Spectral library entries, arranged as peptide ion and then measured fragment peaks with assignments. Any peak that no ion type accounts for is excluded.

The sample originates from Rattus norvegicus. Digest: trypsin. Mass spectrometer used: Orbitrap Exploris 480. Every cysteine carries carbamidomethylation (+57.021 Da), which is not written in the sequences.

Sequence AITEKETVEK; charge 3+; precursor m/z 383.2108
129.102 (100) y1-H2O
147.113 (37) y1
157.134 (54) a2
185.128 (6) b2
258.145 (26) y2-H2O
276.155 (5) y2
330.164 (5) internal ETV
357.213 (8) y3-H2O
476.273 (4) y4
482.253 (14) y8(2+)
605.314 (7) y5
733.410 (20) y6
844.440 (5) y7-H2O
Estimated confidence: 99%